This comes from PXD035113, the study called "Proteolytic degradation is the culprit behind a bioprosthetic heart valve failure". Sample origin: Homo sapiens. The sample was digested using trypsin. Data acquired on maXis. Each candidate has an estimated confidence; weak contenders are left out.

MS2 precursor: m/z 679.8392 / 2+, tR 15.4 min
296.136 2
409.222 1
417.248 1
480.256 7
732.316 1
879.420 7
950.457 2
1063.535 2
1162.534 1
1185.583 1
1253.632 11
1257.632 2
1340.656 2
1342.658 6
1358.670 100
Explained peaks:
| m/z | ion |
|---|---|
| 1358.670 | p |
| 879.420 | y7 |
| 480.256 | b4 |
| 1257.632 | y10 |
| 950.457 | y8 |
| 296.136 | b2 |
| 1063.535 | y9 |
| 417.248 | y3 |
| 409.222 | b3 |
Sequences that fit:
1. TH[Carbamidomethyl]LAPYSDELR: medium, 70%
2. [Carbamidomethyl]-THLAPYSDELR: very low, 20%
The fragments leave the site open.
Source protein: Apolipoprotein A-I (APOA1, P02647)
Protein positions: 185-195
Species: Homo sapiens